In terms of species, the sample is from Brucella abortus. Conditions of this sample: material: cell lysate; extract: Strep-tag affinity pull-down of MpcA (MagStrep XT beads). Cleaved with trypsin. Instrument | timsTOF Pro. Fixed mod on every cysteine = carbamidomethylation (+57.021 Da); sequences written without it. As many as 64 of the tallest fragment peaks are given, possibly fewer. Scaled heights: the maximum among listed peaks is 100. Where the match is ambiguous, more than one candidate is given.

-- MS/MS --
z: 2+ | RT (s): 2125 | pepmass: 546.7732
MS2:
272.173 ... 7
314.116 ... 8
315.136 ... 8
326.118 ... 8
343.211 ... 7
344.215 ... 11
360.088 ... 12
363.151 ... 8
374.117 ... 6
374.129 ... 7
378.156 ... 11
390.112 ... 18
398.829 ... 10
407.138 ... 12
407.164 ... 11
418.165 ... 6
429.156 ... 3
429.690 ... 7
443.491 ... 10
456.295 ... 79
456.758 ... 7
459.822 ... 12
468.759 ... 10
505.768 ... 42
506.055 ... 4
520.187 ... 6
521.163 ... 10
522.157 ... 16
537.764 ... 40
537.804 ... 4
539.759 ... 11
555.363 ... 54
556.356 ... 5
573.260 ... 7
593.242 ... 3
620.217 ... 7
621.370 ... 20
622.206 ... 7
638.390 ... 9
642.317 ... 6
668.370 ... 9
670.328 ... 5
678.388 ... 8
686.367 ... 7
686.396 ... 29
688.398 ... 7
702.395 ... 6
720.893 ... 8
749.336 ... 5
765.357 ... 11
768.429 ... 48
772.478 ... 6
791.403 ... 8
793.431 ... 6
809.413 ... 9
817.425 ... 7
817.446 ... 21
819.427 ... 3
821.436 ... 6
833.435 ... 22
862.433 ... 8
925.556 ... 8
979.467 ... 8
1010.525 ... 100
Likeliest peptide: QMM(ox)MVLAPR (favoured); or QM(ox)MMVLAPR (outside chance)
Protein match: Translation initiation factor IF-3 (infC, P0A3L0)
Residues: 170-178
Species: Brucella abortus
Peaks accounted for (first sequence):
y2: 272.173
y3: 343.211
int(M(ox)MV): 378.156
b3-NH3: 390.112
b3: 407.138
y4: 456.295
b4-NH3: 521.163
parent-H2O^2: 537.764
y5: 555.363
b5-NH3: 620.217
y6: 686.396
y7: 833.435